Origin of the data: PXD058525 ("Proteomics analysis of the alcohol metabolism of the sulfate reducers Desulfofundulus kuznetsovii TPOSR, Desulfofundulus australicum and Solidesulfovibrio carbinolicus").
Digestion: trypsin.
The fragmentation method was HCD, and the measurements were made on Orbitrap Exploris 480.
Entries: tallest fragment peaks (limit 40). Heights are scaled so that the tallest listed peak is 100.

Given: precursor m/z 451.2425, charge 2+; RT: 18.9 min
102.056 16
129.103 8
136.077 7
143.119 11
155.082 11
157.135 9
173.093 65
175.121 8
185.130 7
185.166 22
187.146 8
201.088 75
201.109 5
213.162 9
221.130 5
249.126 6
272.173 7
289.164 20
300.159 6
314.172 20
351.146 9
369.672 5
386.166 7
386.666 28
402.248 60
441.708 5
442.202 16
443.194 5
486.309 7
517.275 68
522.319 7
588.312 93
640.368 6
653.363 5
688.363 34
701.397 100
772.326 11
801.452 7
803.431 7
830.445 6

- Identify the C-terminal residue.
  R, arginine.

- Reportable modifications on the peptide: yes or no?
  The answer is no.

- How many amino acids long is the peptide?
  Length: 9 residues.

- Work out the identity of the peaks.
  y1+ = 175.121, y3+ = 289.164, y4+ = 402.248, y5+ = 517.275, y6+ = 588.312, y7+ = 701.397, y8+ = 830.445, b2+ = 201.088, b3+ = 314.172, a2+ = 173.093, internal-LA-CO = 157.135, internal-LA = 185.130, internal-LAD = 300.159, imm(E) = 102.056

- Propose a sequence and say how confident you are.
  AELADLGGR
How sure: 99%

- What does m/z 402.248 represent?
  That's y4+ at m/z 402.248, in other words the last 4 residues (LGGR), charge 1+.

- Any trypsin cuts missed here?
  Zero missed sites.